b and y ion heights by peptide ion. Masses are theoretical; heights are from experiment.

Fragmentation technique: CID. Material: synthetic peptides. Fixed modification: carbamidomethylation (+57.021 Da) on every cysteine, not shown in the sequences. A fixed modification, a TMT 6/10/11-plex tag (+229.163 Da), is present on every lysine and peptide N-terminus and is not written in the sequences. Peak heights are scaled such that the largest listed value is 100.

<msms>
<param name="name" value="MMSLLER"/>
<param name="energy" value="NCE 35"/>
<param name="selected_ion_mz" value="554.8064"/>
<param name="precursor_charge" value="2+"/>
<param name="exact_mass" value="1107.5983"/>
<ions>
  <p mass="175.119" i="32" label="y1"/>
  <p mass="304.162" i="3" label="y2"/>
  <p mass="361.211" i="21" label="b1"/>
  <p mass="417.246" i="4" label="y3"/>
  <p mass="492.251" i="15" label="b2"/>
  <p mass="530.330" i="7" label="y4"/>
  <p mass="579.283" i="30" label="b3"/>
  <p mass="617.362" i="16" label="y5"/>
  <p mass="692.367" i="81" label="b4"/>
  <p mass="748.402" i="41" label="y6"/>
  <p mass="805.451" i="80" label="b5"/>
  <p mass="934.494" i="100" label="b6"/>
</ions>
</msms>

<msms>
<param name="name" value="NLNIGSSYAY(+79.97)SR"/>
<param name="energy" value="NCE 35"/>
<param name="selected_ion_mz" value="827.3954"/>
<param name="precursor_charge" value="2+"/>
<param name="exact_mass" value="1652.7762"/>
<ions>
  <p mass="262.151" i="3" label="y2"/>
  <p mass="344.213" i="42" label="b1"/>
  <p mass="457.297" i="38" label="b2"/>
  <p mass="505.181" i="13" label="y3"/>
  <p mass="542.229" i="1" label="y9++"/>
  <p mass="571.340" i="100" label="b3"/>
  <p mass="576.218" i="19" label="y4"/>
  <p mass="655.792" i="2" label="y11++"/>
  <p mass="684.424" i="76" label="b4"/>
  <p mass="739.281" i="27" label="y5"/>
  <p mass="741.446" i="42" label="b5"/>
  <p mass="913.345" i="27" label="y7"/>
  <p mass="915.510" i="26" label="b7"/>
  <p mass="970.367" i="94" label="y8"/>
  <p mass="1078.573" i="25" label="b8"/>
  <p mass="1083.451" i="43" label="y9"/>
  <p mass="1149.610" i="26" label="b9"/>
  <p mass="1197.494" i="43" label="y10"/>
  <p mass="1310.578" i="24" label="y11"/>
  <p mass="1392.640" i="11" label="b10"/>
  <p mass="1479.672" i="14" label="b11"/>
</ions>
</msms>

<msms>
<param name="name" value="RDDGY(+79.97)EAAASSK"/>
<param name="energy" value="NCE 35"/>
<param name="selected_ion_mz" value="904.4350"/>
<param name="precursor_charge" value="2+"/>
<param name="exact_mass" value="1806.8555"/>
<ions>
  <p mass="376.276" i="21" label="y1"/>
  <p mass="386.271" i="20" label="b1"/>
  <p mass="463.308" i="11" label="y2"/>
  <p mass="501.298" i="40" label="b2"/>
  <p mass="523.213" i="1" label="b6++"/>
  <p mass="550.340" i="27" label="y3"/>
  <p mass="558.732" i="2" label="b7++"/>
  <p mass="568.265" i="2" label="y8++"/>
  <p mass="594.250" i="2" label="b8++"/>
  <p mass="616.325" i="100" label="b3"/>
  <p mass="621.377" i="18" label="y4"/>
  <p mass="629.769" i="4" label="b9++"/>
  <p mass="654.290" i="2" label="y10++"/>
  <p mass="673.347" i="8" label="b4"/>
  <p mass="692.414" i="18" label="y5"/>
  <p mass="711.803" i="3" label="y11++"/>
  <p mass="716.801" i="5" label="b11++"/>
  <p mass="763.451" i="25" label="y6"/>
  <p mass="892.494" i="10" label="y7"/>
  <p mass="916.376" i="4" label="b5"/>
  <p mass="1045.419" i="15" label="b6"/>
  <p mass="1116.456" i="10" label="b7"/>
  <p mass="1135.523" i="4" label="y8"/>
  <p mass="1187.493" i="13" label="b8"/>
  <p mass="1192.545" i="96" label="y9"/>
  <p mass="1258.530" i="14" label="b9"/>
  <p mass="1307.572" i="32" label="y10"/>
  <p mass="1345.562" i="1" label="b10"/>
  <p mass="1422.599" i="15" label="y11"/>
</ions>
</msms>

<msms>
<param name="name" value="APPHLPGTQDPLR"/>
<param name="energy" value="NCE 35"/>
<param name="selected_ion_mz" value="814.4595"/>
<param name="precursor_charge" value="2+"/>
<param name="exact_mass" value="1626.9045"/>
<ions>
  <p mass="301.207" i="12" label="b1"/>
  <p mass="385.256" i="46" label="y3"/>
  <p mass="398.260" i="1" label="b2"/>
  <p mass="442.235" i="1" label="y8++"/>
  <p mass="498.777" i="3" label="y9++"/>
  <p mass="567.307" i="8" label="y10++"/>
  <p mass="615.833" i="2" label="y11++"/>
  <p mass="622.335" i="2" label="b10++"/>
  <p mass="632.372" i="9" label="b4"/>
  <p mass="664.359" i="100" label="y12++"/>
  <p mass="727.404" i="2" label="b12++"/>
  <p mass="729.389" i="1" label="y6"/>
  <p mass="745.456" i="16" label="b5"/>
  <p mass="786.410" i="3" label="y7"/>
  <p mass="883.463" i="49" label="y8"/>
  <p mass="996.547" i="8" label="y9"/>
  <p mass="1133.606" i="4" label="y10"/>
  <p mass="1230.659" i="6" label="y11"/>
  <p mass="1243.663" i="42" label="b10"/>
  <p mass="1327.712" i="35" label="y12"/>
  <p mass="1453.800" i="1" label="b12"/>
</ions>
</msms>

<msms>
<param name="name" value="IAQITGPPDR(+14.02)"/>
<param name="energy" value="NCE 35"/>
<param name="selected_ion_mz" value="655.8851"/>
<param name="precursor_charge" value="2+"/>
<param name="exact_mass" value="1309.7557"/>
<ions>
  <p mass="189.135" i="13" label="y1"/>
  <p mass="328.672" i="4" label="y6++"/>
  <p mass="343.254" i="41" label="b1"/>
  <p mass="401.214" i="2" label="y3"/>
  <p mass="414.291" i="33" label="b2"/>
  <p mass="449.243" i="1" label="y8++"/>
  <p mass="498.267" i="18" label="y4"/>
  <p mass="542.350" i="100" label="b3"/>
  <p mass="555.289" i="30" label="y5"/>
  <p mass="756.482" i="48" label="b5"/>
  <p mass="769.420" i="33" label="y7"/>
  <p mass="813.503" i="60" label="b6"/>
  <p mass="897.479" i="29" label="y8"/>
  <p mass="910.556" i="5" label="b7"/>
  <p mass="968.516" i="95" label="y9"/>
  <p mass="1122.636" i="79" label="b9"/>
</ions>
</msms>

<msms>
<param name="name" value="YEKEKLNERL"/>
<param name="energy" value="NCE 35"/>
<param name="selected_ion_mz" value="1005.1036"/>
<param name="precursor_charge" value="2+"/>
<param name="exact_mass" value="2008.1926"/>
<ions>
  <p mass="288.203" i="5" label="y2"/>
  <p mass="393.234" i="5" label="b1"/>
  <p mass="417.246" i="5" label="y3"/>
  <p mass="501.319" i="2" label="y6++"/>
  <p mass="522.276" i="7" label="b2"/>
  <p mass="531.289" i="11" label="y4"/>
  <p mass="644.373" i="14" label="y5"/>
  <p mass="683.421" i="7" label="b5++"/>
  <p mass="739.963" i="7" label="b6++"/>
  <p mass="744.469" i="48" label="y8++"/>
  <p mass="796.984" i="18" label="b7++"/>
  <p mass="808.990" i="11" label="y9++"/>
  <p mass="861.506" i="30" label="b8++"/>
  <p mass="879.534" i="18" label="b3"/>
  <p mass="939.556" i="100" label="b9++"/>
  <p mass="1008.577" i="7" label="b4"/>
  <p mass="1130.673" i="9" label="y7"/>
  <p mass="1365.834" i="9" label="b5"/>
  <p mass="1478.919" i="5" label="b6"/>
  <p mass="1487.931" i="11" label="y8"/>
  <p mass="1592.962" i="7" label="b7"/>
  <p mass="1616.974" i="7" label="y9"/>
  <p mass="1722.004" i="20" label="b8"/>
</ions>
</msms>

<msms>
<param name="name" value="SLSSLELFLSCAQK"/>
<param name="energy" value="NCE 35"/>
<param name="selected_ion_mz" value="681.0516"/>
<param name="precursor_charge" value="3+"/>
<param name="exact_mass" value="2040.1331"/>
<ions>
  <p mass="368.205" i="7" label="y4++"/>
  <p mass="376.276" i="100" label="y1"/>
  <p mass="411.721" i="15" label="y5++"/>
  <p mass="430.286" i="2" label="b2"/>
  <p mass="468.263" i="7" label="y6++"/>
  <p mass="504.334" i="87" label="y2"/>
  <p mass="517.318" i="6" label="b3"/>
  <p mass="541.797" i="9" label="y7++"/>
  <p mass="575.371" i="61" label="y3"/>
  <p mass="598.339" i="9" label="y8++"/>
  <p mass="604.350" i="4" label="b4"/>
  <p mass="662.860" i="59" label="y9++"/>
  <p mass="717.434" i="9" label="b5"/>
  <p mass="719.402" i="6" label="y10++"/>
  <p mass="735.402" i="37" label="y4"/>
  <p mass="806.434" i="2" label="y12++"/>
  <p mass="822.434" i="50" label="y5"/>
  <p mass="846.477" i="11" label="b6"/>
  <p mass="935.518" i="17" label="y6"/>
  <p mass="959.561" i="31" label="b7"/>
  <p mass="1082.587" i="4" label="y7"/>
  <p mass="1106.630" i="26" label="b8"/>
  <p mass="1219.714" i="24" label="b9"/>
  <p mass="1306.746" i="15" label="b10"/>
</ions>
</msms>

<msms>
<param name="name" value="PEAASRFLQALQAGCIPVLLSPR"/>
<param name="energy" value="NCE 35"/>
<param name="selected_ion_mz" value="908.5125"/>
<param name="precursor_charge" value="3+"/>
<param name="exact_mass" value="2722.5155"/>
<ions>
  <p mass="272.172" i="3" label="y2"/>
  <p mass="342.724" i="2" label="y6++"/>
  <p mass="359.204" i="13" label="y3"/>
  <p mass="421.240" i="5" label="b6++"/>
  <p mass="456.266" i="15" label="b2"/>
  <p mass="472.288" i="10" label="y4"/>
  <p mass="494.774" i="2" label="b7++"/>
  <p mass="527.303" i="9" label="b3"/>
  <p mass="551.316" i="4" label="b8++"/>
  <p mass="556.318" i="1" label="y10++"/>
  <p mass="585.372" i="14" label="y5"/>
  <p mass="591.837" i="1" label="y11++"/>
  <p mass="598.340" i="8" label="b4"/>
  <p mass="615.346" i="26" label="b9++"/>
  <p mass="650.864" i="25" label="b10++"/>
  <p mass="655.866" i="3" label="y12++"/>
  <p mass="684.440" i="6" label="y6"/>
  <p mass="685.372" i="6" label="b5"/>
  <p mass="707.406" i="44" label="b11++"/>
  <p mass="712.408" i="5" label="y13++"/>
  <p mass="747.927" i="6" label="y14++"/>
  <p mass="771.435" i="74" label="b12++"/>
  <p mass="781.493" i="100" label="y7"/>
  <p mass="806.954" i="80" label="b13++"/>
  <p mass="811.956" i="11" label="y15++"/>
  <p mass="835.465" i="35" label="b14++"/>
  <p mass="841.473" i="13" label="b6"/>
  <p mass="868.498" i="16" label="y16++"/>
  <p mass="894.577" i="22" label="y8"/>
  <p mass="915.480" i="43" label="b15++"/>
  <p mass="942.032" i="3" label="y17++"/>
  <p mass="972.022" i="57" label="b16++"/>
  <p mass="988.541" i="3" label="b7"/>
  <p mass="1020.083" i="6" label="y18++"/>
  <p mass="1020.549" i="8" label="b17++"/>
  <p mass="1054.608" i="19" label="y9"/>
  <p mass="1063.599" i="10" label="y19++"/>
  <p mass="1070.083" i="17" label="b18++"/>
  <p mass="1099.117" i="10" label="y20++"/>
  <p mass="1101.625" i="11" label="b8"/>
  <p mass="1111.629" i="65" label="y10"/>
  <p mass="1126.625" i="31" label="b19++"/>
  <p mass="1134.636" i="53" label="y21++"/>
  <p mass="1182.666" i="82" label="y11"/>
  <p mass="1199.157" i="13" label="y22++"/>
  <p mass="1226.683" i="26" label="b21++"/>
  <p mass="1229.684" i="8" label="b9"/>
  <p mass="1275.209" i="25" label="b22++"/>
  <p mass="1300.721" i="8" label="b10"/>
  <p mass="1310.725" i="25" label="y12"/>
  <p mass="1413.805" i="12" label="b11"/>
  <p mass="1423.809" i="10" label="y13"/>
  <p mass="1494.846" i="4" label="y14"/>
  <p mass="1541.864" i="5" label="b12"/>
  <p mass="1612.901" i="3" label="b13"/>
  <p mass="1622.905" i="2" label="y15"/>
  <p mass="1669.922" i="2" label="b14"/>
  <p mass="1829.953" i="1" label="b15"/>
  <p mass="1943.037" i="4" label="b16"/>
</ions>
</msms>

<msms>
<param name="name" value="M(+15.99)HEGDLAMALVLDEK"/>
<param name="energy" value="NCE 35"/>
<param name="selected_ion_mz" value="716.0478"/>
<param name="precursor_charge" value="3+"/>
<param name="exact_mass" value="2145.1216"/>
<ions>
  <p mass="376.276" i="27" label="y1"/>
  <p mass="377.206" i="4" label="b1"/>
  <p mass="473.295" i="2" label="y6++"/>
  <p mass="500.242" i="6" label="b7++"/>
  <p mass="505.318" i="24" label="y2"/>
  <p mass="514.265" i="1" label="b2"/>
  <p mass="565.762" i="9" label="b8++"/>
  <p mass="574.333" i="1" label="y8++"/>
  <p mass="601.281" i="37" label="b9++"/>
  <p mass="609.852" i="1" label="y9++"/>
  <p mass="620.345" i="68" label="y3"/>
  <p mass="643.307" i="4" label="b3"/>
  <p mass="657.823" i="82" label="b10++"/>
  <p mass="666.394" i="3" label="y10++"/>
  <p mass="700.329" i="2" label="b4"/>
  <p mass="707.357" i="84" label="b11++"/>
  <p mass="733.429" i="47" label="y4"/>
  <p mass="763.899" i="100" label="b12++"/>
  <p mass="815.356" i="4" label="b5"/>
  <p mass="816.939" i="1" label="y13++"/>
  <p mass="821.413" i="53" label="b13++"/>
  <p mass="832.498" i="20" label="y5"/>
  <p mass="885.934" i="54" label="b14++"/>
  <p mass="928.440" i="2" label="b6"/>
  <p mass="945.582" i="6" label="y6"/>
  <p mass="999.477" i="2" label="b7"/>
  <p mass="1016.619" i="2" label="y7"/>
  <p mass="1130.517" i="2" label="b8"/>
  <p mass="1201.554" i="2" label="b9"/>
</ions>
</msms>

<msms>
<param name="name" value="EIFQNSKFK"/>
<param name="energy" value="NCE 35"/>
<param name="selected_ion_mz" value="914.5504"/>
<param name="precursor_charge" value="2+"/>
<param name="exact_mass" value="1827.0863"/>
<ions>
  <p mass="359.213" i="56" label="b1"/>
  <p mass="376.276" i="40" label="y1"/>
  <p mass="472.297" i="35" label="b2"/>
  <p mass="484.321" i="5" label="y4++"/>
  <p mass="523.344" i="31" label="y2"/>
  <p mass="541.342" i="6" label="y5++"/>
  <p mass="605.371" i="14" label="y6++"/>
  <p mass="619.365" i="40" label="b3"/>
  <p mass="653.382" i="33" label="b7++"/>
  <p mass="678.906" i="21" label="y7++"/>
  <p mass="726.916" i="50" label="b8++"/>
  <p mass="735.448" i="100" label="y8++"/>
  <p mass="747.424" i="53" label="b4"/>
  <p mass="861.467" i="34" label="b5"/>
  <p mass="880.602" i="26" label="y3"/>
  <p mass="948.499" i="15" label="b6"/>
  <p mass="967.634" i="41" label="y4"/>
  <p mass="1081.677" i="65" label="y5"/>
  <p mass="1209.736" i="58" label="y6"/>
  <p mass="1305.757" i="41" label="b7"/>
  <p mass="1356.804" i="99" label="y7"/>
  <p mass="1452.825" i="61" label="b8"/>
  <p mass="1469.888" i="50" label="y8"/>
</ions>
</msms>